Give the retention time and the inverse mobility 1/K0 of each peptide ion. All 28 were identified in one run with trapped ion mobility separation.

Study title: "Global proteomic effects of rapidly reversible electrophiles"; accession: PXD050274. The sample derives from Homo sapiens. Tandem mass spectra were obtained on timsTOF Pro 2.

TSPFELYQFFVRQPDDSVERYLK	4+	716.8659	47.0	0.938
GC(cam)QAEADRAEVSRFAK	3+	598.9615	20.6	0.894
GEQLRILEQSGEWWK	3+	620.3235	38.0	0.835
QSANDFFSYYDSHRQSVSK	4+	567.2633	29.6	0.816
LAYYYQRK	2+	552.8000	20.2	0.908
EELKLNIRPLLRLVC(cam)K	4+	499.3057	38.9	0.799
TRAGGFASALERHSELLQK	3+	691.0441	27.1	0.907
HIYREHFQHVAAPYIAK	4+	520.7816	22.4	0.874
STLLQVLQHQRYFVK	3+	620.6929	36.6	0.851
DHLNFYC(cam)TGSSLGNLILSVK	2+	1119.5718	45.3	1.251
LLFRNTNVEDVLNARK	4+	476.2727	32.0	0.773
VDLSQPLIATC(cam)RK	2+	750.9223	28.4	1.048
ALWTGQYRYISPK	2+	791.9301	30.7	1.101
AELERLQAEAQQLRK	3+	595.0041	27.5	0.867
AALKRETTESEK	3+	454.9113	16.3	0.718
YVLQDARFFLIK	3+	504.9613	40.3	0.824
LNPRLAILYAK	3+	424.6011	31.3	0.744
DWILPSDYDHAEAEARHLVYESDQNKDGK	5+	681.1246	37.1	0.924
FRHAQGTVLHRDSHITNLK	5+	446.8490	17.3	0.823
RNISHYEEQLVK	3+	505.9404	20.7	0.839
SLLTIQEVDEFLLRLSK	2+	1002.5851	53.6	1.261
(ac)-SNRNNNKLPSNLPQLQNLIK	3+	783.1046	37.3	0.950
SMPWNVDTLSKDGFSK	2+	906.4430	35.4	1.143
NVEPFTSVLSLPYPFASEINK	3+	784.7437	51.0	0.926
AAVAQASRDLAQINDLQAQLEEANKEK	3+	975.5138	35.6	1.124
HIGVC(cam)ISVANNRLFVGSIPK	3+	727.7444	35.5	0.992
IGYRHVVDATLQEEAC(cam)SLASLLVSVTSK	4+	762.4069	52.6	0.990
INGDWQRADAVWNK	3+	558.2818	29.1	0.788